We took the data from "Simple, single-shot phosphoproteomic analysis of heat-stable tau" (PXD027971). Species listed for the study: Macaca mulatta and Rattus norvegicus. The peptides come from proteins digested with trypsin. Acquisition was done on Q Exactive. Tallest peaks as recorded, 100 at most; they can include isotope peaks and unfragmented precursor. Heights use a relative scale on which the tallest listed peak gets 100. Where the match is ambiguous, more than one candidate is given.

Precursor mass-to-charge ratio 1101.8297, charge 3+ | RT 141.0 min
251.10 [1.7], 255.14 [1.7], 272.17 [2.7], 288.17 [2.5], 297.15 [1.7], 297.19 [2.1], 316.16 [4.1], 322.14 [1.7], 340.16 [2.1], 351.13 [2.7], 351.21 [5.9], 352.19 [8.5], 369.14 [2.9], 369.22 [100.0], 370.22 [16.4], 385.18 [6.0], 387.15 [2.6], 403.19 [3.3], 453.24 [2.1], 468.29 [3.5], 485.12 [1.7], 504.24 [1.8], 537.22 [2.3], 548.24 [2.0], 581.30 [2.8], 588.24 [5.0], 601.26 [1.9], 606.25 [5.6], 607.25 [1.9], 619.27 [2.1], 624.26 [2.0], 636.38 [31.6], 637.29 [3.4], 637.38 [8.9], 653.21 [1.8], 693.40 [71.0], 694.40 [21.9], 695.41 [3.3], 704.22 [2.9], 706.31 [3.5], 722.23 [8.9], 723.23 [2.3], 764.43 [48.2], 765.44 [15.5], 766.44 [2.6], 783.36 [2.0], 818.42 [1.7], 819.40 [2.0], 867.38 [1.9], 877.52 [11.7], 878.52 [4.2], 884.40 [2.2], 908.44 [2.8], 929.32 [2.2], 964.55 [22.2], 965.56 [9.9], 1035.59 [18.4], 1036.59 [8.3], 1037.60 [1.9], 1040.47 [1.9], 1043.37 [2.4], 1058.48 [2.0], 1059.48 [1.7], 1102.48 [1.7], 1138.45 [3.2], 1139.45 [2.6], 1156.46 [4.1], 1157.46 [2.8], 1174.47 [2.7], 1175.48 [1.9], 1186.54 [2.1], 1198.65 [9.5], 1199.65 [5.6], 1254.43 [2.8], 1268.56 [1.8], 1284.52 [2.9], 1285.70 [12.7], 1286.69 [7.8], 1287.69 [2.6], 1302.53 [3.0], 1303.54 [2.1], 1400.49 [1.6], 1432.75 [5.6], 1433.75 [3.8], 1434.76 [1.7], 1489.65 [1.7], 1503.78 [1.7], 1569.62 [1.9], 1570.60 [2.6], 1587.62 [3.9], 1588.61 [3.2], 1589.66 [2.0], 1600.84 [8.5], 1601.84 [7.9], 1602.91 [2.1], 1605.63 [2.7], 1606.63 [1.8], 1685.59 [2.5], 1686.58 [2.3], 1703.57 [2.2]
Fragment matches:
272.17: y2 +PR
369.22: y3 +P
468.29: y4 +V
636.38: y6 +PA
693.40: y7 +G
764.43: y8 +A
877.52: y9 +L
964.55: y10 +S
1035.59: y11 +A
1198.65: y12 +Y
1432.75: y14 +FS
1503.78: y15 +A
1600.84: y16 +P
485.12: b4
653.21: b6 +PA
1400.49: b12
255.14: y2-NH3
351.21: y3-H2O
352.19: y3-NH3
387.15: b4-H3PO4
722.23: b7-H3PO4
1174.47: b11-H3PO4
1254.43: b11-H2O
1302.53: b12-H3PO4
1605.63: b15-H3PO4
1685.59: b15-H2O
251.10: internal SY
297.15: internal AGPA
316.16: internal PAF
322.14: internal SYA
340.16: internal PQN
403.19: internal PAFS
453.24: internal PQNL
581.30: internal PQNLQ
637.29: internal PAFSYA
370.22: y3 iso1
637.38: y6 iso1
694.40: y7 iso1
695.41: y7 iso2
723.23: b7-H3PO4 iso1
765.44: y8 iso1
766.44: y8 iso2
878.52: y9 iso1
965.56: y10 iso1
1036.59: y11 iso1
1037.60: y11 iso2
1175.48: b11-H3PO4 iso1
1199.65: y12 iso1
1303.54: b12-H3PO4 iso1
1433.75: y14 iso1
1434.76: y14 iso2
1601.84: y16 iso1
1606.63: b15-H3PO4 iso1
1686.58: b15-H2O iso1
Leading candidate: ETSS[Phospho]PAS[Phospho]PQNLQSDTPAFSYASLAGPAVPPR
How sure: 60%
Not ruled out: ETS[Phospho]SPAS[Phospho]PQNLQSDTPAFSYASLAGPAVPPR (20%); ET[Phospho]SSPAS[Phospho]PQNLQSDTPAFSYASLAGPAVPPR (15%)
Precursor neutral mass: 3302.467 Da